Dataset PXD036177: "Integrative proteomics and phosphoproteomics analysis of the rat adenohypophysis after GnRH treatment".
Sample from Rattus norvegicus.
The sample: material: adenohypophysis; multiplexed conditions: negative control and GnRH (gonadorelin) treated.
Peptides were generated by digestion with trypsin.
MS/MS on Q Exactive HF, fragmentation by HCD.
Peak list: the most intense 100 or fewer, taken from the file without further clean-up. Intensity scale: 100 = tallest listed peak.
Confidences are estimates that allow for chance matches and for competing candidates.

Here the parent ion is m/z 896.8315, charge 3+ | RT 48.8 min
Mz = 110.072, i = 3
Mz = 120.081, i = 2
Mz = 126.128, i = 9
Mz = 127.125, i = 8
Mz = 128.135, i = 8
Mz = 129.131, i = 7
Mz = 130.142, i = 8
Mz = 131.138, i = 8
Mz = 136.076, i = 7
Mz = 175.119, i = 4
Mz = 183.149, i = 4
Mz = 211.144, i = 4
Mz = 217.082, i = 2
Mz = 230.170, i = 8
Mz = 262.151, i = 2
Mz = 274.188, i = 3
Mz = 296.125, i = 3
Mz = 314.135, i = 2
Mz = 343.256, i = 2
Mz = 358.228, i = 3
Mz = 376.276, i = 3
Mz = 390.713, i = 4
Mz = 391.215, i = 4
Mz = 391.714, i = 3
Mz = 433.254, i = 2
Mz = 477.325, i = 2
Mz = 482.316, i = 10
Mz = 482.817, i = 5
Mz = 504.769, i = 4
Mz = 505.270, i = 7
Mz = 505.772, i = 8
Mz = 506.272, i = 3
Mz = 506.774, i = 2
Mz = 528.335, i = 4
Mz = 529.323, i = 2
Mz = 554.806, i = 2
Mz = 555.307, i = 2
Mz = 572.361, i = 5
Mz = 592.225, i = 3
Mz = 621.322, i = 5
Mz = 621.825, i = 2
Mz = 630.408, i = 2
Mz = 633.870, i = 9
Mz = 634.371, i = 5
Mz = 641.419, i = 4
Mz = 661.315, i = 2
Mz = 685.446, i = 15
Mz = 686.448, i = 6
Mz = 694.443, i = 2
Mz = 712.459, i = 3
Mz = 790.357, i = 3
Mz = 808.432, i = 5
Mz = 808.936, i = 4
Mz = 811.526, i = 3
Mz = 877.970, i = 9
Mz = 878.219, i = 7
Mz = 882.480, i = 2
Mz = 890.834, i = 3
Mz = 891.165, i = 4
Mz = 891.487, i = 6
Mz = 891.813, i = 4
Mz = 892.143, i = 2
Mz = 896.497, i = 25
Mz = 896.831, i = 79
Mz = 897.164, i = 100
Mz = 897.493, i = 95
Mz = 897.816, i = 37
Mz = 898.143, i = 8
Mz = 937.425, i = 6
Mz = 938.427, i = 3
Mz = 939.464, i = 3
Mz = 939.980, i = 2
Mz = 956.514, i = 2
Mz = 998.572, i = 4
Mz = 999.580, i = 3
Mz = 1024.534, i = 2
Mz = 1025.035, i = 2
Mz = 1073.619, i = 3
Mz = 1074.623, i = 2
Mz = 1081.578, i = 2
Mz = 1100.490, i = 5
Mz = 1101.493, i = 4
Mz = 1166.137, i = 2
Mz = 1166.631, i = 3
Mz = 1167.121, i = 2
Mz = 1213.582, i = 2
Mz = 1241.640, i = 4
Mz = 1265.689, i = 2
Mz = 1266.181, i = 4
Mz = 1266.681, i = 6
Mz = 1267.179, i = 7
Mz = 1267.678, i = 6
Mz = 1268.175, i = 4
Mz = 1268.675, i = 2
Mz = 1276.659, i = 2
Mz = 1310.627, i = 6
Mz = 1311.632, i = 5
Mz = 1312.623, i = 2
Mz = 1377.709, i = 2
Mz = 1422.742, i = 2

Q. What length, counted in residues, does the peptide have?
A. 18 residues.

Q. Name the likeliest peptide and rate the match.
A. (tmt)-QGLLAVFDAYDTSDK(tmt)ETK(tmt)
Probability correct: 99%

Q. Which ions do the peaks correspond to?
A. {"120.081": "F immonium", "126.128": "reporter", "127.125": "reporter", "128.135": "reporter", "129.131": "reporter", "130.142": "reporter", "131.138": "reporter", "136.076": "Y immonium", "230.170": "whole tag", "358.228": "b1", "376.276": "y1", "477.325": "y2", "482.316": "y4^2", "482.817": "y4^2 isotope", "528.335": "b3", "633.870": "y7^2", "634.371": "y7^2 isotope", "641.419": "b4", "694.443": "b5-H2O", "712.459": "b5", "808.432": "y10^2", "808.936": "y10^2 isotope", "811.526": "b6", "890.834": "precursor-H2O^3", "891.165": "precursor-H2O^3 isotope", "896.831": "precursor^3", "897.164": "precursor^3 isotope", "897.493": "precursor^3 2nd isotope", "1024.534": "y14^2", "1025.035": "y14^2 isotope", "1073.619": "b8", "1074.623": "b8 isotope", "1166.137": "y17^2", "1166.631": "y17^2 isotope", "1422.742": "b11"}

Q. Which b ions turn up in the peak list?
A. b1, b3, b4, b5, b6, b8 and b11.

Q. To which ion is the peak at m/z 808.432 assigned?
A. m/z 808.432, ion y10^2, the last 10 residues (AYDTSDKETK), charge 2+.